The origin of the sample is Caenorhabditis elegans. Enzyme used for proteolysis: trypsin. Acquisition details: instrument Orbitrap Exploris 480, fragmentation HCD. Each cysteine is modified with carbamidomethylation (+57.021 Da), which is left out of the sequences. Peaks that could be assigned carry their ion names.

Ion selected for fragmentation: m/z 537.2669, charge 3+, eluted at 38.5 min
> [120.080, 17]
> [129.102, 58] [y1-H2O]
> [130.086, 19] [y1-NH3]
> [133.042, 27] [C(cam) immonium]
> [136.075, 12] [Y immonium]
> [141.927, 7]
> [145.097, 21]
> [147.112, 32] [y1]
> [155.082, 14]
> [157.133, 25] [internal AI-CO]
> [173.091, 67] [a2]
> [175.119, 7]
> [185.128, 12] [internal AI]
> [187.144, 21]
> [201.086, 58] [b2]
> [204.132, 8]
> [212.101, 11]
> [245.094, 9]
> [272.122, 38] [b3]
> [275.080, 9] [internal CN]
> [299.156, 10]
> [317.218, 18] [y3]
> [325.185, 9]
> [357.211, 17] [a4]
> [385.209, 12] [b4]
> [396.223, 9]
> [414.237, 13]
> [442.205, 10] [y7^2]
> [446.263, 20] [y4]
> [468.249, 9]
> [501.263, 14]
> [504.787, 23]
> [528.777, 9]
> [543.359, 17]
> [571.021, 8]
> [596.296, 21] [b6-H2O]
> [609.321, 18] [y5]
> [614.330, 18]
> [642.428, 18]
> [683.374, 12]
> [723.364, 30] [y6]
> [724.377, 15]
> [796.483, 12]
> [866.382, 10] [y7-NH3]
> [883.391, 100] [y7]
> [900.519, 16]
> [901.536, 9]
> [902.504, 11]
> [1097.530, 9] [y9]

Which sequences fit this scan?
1. AEAIQTICNYEGIK [very strong, 99%]